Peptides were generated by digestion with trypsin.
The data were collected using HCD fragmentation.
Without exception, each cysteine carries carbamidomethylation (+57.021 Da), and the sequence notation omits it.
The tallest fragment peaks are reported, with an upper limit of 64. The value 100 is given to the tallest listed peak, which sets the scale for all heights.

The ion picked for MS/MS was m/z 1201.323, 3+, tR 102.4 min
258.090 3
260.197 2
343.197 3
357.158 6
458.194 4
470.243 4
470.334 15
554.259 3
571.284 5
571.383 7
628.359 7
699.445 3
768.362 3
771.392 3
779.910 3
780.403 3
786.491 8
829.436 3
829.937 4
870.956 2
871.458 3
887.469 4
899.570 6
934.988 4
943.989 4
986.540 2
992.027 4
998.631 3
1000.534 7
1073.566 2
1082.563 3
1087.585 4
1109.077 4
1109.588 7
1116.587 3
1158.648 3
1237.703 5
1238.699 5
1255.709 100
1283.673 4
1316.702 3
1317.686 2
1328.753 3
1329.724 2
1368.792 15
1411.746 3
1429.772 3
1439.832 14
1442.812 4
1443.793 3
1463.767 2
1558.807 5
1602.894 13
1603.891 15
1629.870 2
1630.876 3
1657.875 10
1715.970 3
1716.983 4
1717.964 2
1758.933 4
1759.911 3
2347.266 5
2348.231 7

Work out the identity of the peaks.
[(260.20, "y2"), (470.33, "y4"), (571.38, "y5"), (699.45, "y6"), (899.57, "y8"), (998.63, "y9"), (1158.65, "y10"), (1255.71, "y11"), (628.36, "y11++"), (1368.79, "y12"), (1439.83, "y13"), (1602.89, "y14"), (1715.97, "y15"), (458.19, "b4"), (571.28, "b5"), (771.39, "b7"), (1283.67, "b11"), (1411.75, "b12"), (1558.81, "b13"), (779.91, "b13++"), (1657.88, "b14"), (829.44, "b14++"), (1758.93, "b15"), (943.99, "b16++"), (1000.53, "b17++"), (2347.27, "b20"), (1237.70, "y11-H2O"), (1238.70, "y11-NH3"), (1087.59, "y19-NH3++"), (554.26, "b5-NH3"), (870.96, "b15-H2O++"), (871.46, "b15-NH3++"), (934.99, "b16-H2O++"), (992.03, "b17-NH3++"), (1073.57, "b18-NH3++"), (1109.08, "b19-NH3++"), (1629.87, "a14"), (258.09, "int. PC"), (343.20, "int. QLT"), (357.16, "int. PCV"), (470.24, "int. LPCV"), (829.94, "b14++ 13C"), (1109.59, "b19-NH3++ 13C"), (1603.89, "y14 13C"), (1630.88, "a14 13C"), (1716.98, "y15 13C")]

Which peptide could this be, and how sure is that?
#1 SQNQLTVNELRQFVTQLYALPCVLSQTPLLK (confidence 0.99)

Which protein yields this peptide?
Lysine-specific demethylase 5B (KDM5B, Q9UGL1), residues 833 to 863.

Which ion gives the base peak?
The peak at m/z 1255.709 is assigned to y11, which represents the last 11 residues (PCVLSQTPLLK), charge 1+.